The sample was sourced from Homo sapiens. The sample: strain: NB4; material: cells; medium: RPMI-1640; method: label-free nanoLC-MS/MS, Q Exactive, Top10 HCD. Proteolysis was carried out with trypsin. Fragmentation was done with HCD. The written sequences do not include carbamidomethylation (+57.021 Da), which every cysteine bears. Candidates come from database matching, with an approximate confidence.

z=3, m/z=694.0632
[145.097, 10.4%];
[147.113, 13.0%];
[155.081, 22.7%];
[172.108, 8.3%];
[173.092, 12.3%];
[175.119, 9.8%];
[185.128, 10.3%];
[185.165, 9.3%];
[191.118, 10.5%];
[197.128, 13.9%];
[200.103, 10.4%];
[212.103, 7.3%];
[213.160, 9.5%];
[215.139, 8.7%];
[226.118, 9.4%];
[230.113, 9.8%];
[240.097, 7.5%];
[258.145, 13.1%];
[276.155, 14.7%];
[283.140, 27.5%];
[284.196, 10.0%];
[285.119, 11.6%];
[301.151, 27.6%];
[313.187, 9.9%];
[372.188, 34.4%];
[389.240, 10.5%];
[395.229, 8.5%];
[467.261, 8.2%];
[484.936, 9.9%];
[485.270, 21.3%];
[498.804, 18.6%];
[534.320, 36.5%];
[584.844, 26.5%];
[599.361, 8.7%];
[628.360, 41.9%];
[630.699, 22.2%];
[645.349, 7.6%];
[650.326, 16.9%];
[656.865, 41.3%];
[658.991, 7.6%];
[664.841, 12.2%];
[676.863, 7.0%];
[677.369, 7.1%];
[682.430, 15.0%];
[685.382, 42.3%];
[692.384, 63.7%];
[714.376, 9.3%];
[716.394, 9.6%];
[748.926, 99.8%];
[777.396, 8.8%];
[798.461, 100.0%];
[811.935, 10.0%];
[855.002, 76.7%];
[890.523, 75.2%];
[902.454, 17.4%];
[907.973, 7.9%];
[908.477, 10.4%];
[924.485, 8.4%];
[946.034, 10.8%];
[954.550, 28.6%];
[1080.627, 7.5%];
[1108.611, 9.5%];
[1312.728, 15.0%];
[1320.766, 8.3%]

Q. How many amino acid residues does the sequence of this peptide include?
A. Peptide length = 19 residues.

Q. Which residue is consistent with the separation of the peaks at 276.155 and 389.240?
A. Observed 113.085, residue mass 113.084, matched to leucine or isoleucine (L/I).

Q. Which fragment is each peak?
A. 147.113: y1, 276.155: y2, 389.240: y3, 716.394: y6, 1312.728: y11, 656.865: y11++, 692.384: y12++, 748.926: y13++, 798.461: y14++, 855.002: y15++, 890.523: y16++, 954.550: y17++, 173.092: b2, 301.151: b3, 372.188: b4, 485.270: b5, 258.145: y2-H2O, 946.034: y17-NH3++, 155.081: b2-H2O, 283.140: b3-H2O, 467.261: b5-H2O, 145.097: a2, 172.108: internal-QA-CO, 185.128: internal-AL, 185.165: internal-LV-CO, 200.103: internal-QA, 212.103: internal-TQ-H2O, 213.160: internal-LV, 230.113: internal-TQ, 284.196: internal-ALV, 313.187: internal-QAL

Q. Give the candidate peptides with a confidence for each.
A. ATQALVLAPTRELAQQIQ[Deamidated]K (0.99)

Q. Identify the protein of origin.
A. Eukaryotic initiation factor 4A-I (EIF4A1, P60842), residues 100 to 118.

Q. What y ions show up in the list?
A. y1, y2, y3, y6, y11, y12, y13, y14, y15, y16 and y17.